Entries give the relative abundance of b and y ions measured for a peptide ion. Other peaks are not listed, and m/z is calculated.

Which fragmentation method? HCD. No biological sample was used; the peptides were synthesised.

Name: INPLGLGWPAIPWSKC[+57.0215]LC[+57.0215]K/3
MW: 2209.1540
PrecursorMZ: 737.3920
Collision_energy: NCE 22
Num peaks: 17
228.134 25 b2
325.187 5 b3
438.271 5 b4
495.293 2 b5
539.762 7 y8^2
608.377 5 b6
680.349 16 y11^2
773.389 9 y12^2
801.900 35 y13^2
851.477 2 b8
858.442 11 y14^2
886.952 49 y15^2
943.494 9 y16^2
992.021 100 y17^2
1049.042 2 y18^2
1078.517 9 y8
1359.691 4 y11

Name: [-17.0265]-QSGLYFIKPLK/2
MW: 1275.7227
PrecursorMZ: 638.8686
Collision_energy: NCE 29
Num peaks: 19
147.113 29 y1
199.071 1 b2
260.197 7 y2
357.250 90 y3
369.177 84 b4
373.252 5 y6^2
454.784 41 y7^2
485.345 54 y4
511.326 6 y8^2
532.240 73 b5
539.837 7 y9^2
583.353 2 y10^2
598.429 48 y5
679.309 39 b6
745.497 100 y6
792.393 9 b7
908.560 55 y7
1017.540 3 b9
1130.625 5 b10

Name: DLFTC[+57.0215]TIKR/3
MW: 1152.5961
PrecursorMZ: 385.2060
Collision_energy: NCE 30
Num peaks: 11
175.119 30 y1
229.118 15 b2
259.176 3 y4^2
303.214 15 y2
339.192 46 y5^2
389.716 73 y6^2
416.298 20 y3
463.250 45 y7^2
517.346 66 y4
677.376 100 y5
778.424 41 y6

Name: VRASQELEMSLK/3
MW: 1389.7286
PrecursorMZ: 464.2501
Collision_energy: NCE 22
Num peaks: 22
147.113 8 y1
256.177 3 b2
260.197 4 y2
271.656 10 b5^2
304.160 3 y5^2
327.214 3 b3
336.177 28 b6^2
347.229 12 y3
360.702 18 y6^2
392.719 10 b7^2
414.246 10 b4
425.223 1 y7^2
457.241 5 b8^2
478.269 38 y4
542.305 33 b5
607.312 100 y5
646.337 2 y11^2
671.347 81 b6
720.396 49 y6
784.431 8 b7
849.439 19 y7
913.474 3 b8

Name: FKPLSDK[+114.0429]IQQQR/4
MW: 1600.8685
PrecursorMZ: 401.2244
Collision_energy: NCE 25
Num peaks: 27
175.119 24 y1
243.657 2 b4^2
276.171 39 b2
280.151 2 y4^2
287.173 6 b5^2
303.178 45 y2
310.840 7 b7^3
336.693 6 y5^2
344.687 10 b6^2
348.534 4 b8^3
391.221 4 b9^3
431.236 100 y3
442.909 3 y10^3
457.762 20 y6^2
465.756 25 b7^2
485.607 12 y11^3
486.307 7 b4
515.275 20 y7^2
522.298 9 b8^2
558.791 21 y8^2
559.295 92 y4
573.340 6 b5
586.327 3 b9^2
663.860 6 y10^2
672.379 28 y5
688.366 7 b6
930.504 5 b7

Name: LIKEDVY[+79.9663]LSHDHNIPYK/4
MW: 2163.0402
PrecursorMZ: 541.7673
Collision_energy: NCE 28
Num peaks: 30
147.113 14 y1
227.175 10 b2
300.174 2 b5^2
310.176 5 y2
386.211 4 y6^2
407.229 44 y3
510.904 2 b12^3
512.254 6 y8^2
520.313 6 y4
522.576 7 y12^3
548.919 15 b13^3
555.770 16 y9^2
586.613 6 b14^3
599.340 10 b5
603.933 1 y14^3
612.312 12 y10^2
634.356 2 y5
646.631 100 y15^3
684.326 51 y16^3
698.408 6 b6
733.827 23 y11^2
765.853 2 b12^2
771.415 6 y6
783.361 6 y12^2
822.875 14 b13^2
840.875 13 y13^2
879.417 5 b14^2
886.442 6 y7
905.396 22 y14^2
941.438 4 b7

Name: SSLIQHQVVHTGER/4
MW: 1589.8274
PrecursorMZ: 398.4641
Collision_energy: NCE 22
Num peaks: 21
175.071 17 b2
175.119 1 y1
288.155 2 b3
300.148 5 y5^2
349.683 2 y6^2
354.853 4 y9^3
361.183 3 y3
397.539 6 y10^3
429.898 1 b12^3
435.234 48 y11^3
462.231 7 y4
463.246 6 y8^2
472.928 100 y12^3
501.939 45 y13^3
531.776 22 y9^2
595.805 12 y10^2
599.290 6 y5
652.347 9 y11^2
698.358 2 y6
797.426 2 y7
925.485 1 y8

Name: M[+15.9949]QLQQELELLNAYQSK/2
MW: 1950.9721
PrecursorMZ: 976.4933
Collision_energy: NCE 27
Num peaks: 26
147.113 4 y1
234.145 25 y2
276.101 100 b2
362.203 28 y3
389.185 91 b3
517.244 32 b4
525.267 38 y4
596.304 30 y5
645.302 15 b5
710.347 63 y6
774.345 17 b6
823.431 39 y7
838.946 2 y14^2
887.429 8 b7
936.515 35 y8
1016.472 11 b8
1065.557 35 y9
1129.556 9 b9
1178.642 31 y10
1242.640 6 b10
1307.684 29 y11
1356.683 1 b11
1427.720 4 b12
1435.743 28 y12
1563.801 22 y13
1676.885 13 y14

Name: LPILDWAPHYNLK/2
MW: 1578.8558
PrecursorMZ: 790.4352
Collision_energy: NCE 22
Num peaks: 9
324.228 25 b3
552.339 50 b5
733.893 75 y12^2
771.415 100 y6
809.456 50 b7
842.452 25 y7
1028.531 25 y8
1143.558 50 y9
1256.642 25 y10